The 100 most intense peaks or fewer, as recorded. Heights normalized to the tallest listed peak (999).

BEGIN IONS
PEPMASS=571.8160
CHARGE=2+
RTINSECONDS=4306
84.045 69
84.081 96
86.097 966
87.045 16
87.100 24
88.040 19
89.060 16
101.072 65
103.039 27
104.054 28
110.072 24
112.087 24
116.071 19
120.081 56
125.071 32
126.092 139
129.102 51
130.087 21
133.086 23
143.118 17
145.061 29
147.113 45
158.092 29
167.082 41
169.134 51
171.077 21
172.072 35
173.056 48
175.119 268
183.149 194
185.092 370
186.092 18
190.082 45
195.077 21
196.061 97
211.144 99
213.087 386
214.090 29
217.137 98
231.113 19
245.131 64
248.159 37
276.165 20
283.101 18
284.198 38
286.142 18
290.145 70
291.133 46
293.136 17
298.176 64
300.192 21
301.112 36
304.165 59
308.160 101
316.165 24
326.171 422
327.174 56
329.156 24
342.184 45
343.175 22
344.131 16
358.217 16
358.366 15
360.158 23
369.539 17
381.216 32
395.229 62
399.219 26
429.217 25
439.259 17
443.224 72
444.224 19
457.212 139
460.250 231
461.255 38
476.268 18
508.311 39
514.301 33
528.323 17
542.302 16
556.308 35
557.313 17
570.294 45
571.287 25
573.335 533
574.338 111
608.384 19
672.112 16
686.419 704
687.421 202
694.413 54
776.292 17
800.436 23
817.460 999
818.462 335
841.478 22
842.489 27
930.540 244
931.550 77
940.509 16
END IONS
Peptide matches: {"DPIMLLK[Acetyl]DR": "99%"}
Formula: C50H87N13O15S
Precursor error: +0.8 ppm
Organism: Homo sapiens
Residues whose order the peaks leave open: none
Interpreted peaks:
175.119  y1+
290.145  y2+
460.250  y3+
686.419  y5+
817.460  y6+
930.540  y7+
514.301  y8++
213.087  b2+
326.171  b3+
457.212  b4+
158.092  y1-NH3+
443.224  y3-NH3+
556.308  y4-NH3+
800.436  y6-NH3+
195.077  b2-H2O+
308.160  b3-H2O+
88.040  a1+
185.092  a2+
298.176  a3+
429.217  a4+
183.149  int PI-CO
211.144  int PI
217.137  int IM-CO
245.131  int IM
284.198  int LK[Acetyl]
286.142  int K[Acetyl]D
342.184  int PIM
358.217  int IML
528.323  int MLLK[Acetyl]
86.097  L/I immonium
104.054  M immonium
112.087  R-NH3 immonium
126.092  K(ac)-NH3 immonium
143.118  K(ac) immonium
87.100  L/I immonium iso1
214.090  b2+ iso1
327.174  b3+ iso1
444.224  y3-NH3+ iso1
461.255  y3+ iso1
557.313  y4-NH3+ iso1
687.421  y5+ iso1
818.462  y6+ iso1
931.550  y7+ iso1

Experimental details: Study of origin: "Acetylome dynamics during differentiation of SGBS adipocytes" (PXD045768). Sample origin: Homo sapiens. Conditions of this sample: strain: SGBS; material: differentiating adipocytes (cells); treatment: adipogenic differentiation; extract: acetyl-lysine immunoaffinity enriched peptides. Enzyme: trypsin. Acquired on Q Exactive HF.